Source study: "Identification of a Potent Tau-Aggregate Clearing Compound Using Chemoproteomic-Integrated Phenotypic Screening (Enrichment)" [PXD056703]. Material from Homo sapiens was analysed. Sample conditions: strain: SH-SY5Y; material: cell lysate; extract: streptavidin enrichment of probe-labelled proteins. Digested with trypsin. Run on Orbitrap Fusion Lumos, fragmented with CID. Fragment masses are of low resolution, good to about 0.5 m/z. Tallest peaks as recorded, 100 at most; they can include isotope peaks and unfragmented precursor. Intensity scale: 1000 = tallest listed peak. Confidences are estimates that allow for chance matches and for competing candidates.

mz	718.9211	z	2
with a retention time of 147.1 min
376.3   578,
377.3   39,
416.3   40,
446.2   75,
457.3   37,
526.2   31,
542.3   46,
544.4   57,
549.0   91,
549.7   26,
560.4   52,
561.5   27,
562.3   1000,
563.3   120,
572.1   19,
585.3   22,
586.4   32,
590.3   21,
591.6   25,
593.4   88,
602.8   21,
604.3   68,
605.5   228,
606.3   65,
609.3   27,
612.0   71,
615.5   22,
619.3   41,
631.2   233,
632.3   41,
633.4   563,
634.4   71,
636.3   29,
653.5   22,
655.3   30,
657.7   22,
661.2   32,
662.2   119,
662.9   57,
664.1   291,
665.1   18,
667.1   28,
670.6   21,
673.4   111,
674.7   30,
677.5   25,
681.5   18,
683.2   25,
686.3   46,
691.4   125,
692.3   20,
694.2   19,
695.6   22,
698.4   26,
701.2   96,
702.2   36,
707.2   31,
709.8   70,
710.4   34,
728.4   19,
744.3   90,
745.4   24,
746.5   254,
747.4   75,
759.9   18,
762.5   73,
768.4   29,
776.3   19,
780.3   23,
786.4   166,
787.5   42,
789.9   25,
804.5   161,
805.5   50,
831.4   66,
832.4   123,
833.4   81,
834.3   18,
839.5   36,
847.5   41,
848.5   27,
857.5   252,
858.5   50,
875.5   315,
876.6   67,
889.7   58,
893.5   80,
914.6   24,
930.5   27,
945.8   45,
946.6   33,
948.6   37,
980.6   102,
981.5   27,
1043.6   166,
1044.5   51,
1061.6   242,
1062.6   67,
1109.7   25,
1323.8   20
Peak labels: 376.3 y1 +K(tmt), 562.3 y2 +W, 633.4 y3 +A, 746.5 y4 +L, 893.5 y5 +F, 980.6 y6 +S, 1109.7 y7 +E, 1323.8 y9 +TL, 457.3 b4, 691.4 b6 +SF, 804.5 b7 +L, 875.5 b8 +A, 1061.6 b9 +W, 615.5 y3-H2O, 526.2 b5-H2O, 673.4 b6-H2O, 786.4 b7-H2O, 857.5 b8-H2O, 1043.6 b9-H2O, 847.5 a8, 377.3 y1+i, 563.3 y2+i, 634.4 y3+i, 692.3 b6+i, 747.4 y4+i, 787.5 b7-H2O+i, 805.5 b7+i, 858.5 b8-H2O+i, 981.5 y6+i, 1044.5 b9-H2O+i, 1062.6 b9+i
Call: ITLESFLAWK(tmt) (confidence 99%)
Modifications: a TMT 6/10/11-plex tag on K10; Elemental formula: C67[13C]4H110N13[15N]O17; Precursor mass error: -0.1 ppm; Bond coverage: 8 of 9; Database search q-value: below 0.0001; From protein: Zinc finger CCCH domain-containing protein 15 (ZC3H15, Q8WU90); Taxon: Homo sapiens; Neutral mass: 1435.828 Da; Stretches of unproven order: T2-L3